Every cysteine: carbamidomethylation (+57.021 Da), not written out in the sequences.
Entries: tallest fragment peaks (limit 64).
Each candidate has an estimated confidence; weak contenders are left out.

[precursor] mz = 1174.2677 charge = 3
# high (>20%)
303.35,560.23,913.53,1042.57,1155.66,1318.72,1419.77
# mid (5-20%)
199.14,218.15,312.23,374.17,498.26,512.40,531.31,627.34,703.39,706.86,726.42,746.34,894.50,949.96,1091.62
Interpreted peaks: 218.15 -> y2 +AK, 531.31 -> y5 +DVV, 703.39 -> y7 +TA, 913.53 -> y9 +PI, 1042.57 -> y10 +E, 1155.66 -> y11 +I, 1318.72 -> y12 +Y, 1419.77 -> y13 +T, 199.14 -> b2 +VV, 312.23 -> b3 +L, 726.42 -> b7, 894.50 -> b9 +PA, 374.17 -> int(PEF), 498.26 -> int(PITAD), 560.23 -> int(PEFAD)
Peptide: VVLVNSNPATIM(+15.99)TDPEFADATYIEPITADVVAK
ID confidence: high
Lower-ranked matches: none found
Elemental formula: C157H250N36O53S
Monoisotopic mass: 3519.7695 Da
Backbone bonds with an ion: 12 of 32
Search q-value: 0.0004
From protein: Carbamoyl phosphate synthase large chain (carB, B9L7I5)
Location: 44-76
Observed mass: 3519.781 Da

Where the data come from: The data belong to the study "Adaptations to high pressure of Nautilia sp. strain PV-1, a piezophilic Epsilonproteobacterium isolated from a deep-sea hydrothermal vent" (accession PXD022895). Sample: Nautilia sp. PV-1. Conditions of this sample: strain: PV-1; material: cells; genome: NZ_CP026530. The sample was digested using trypsin. Acquisition instrument: Q Exactive HF.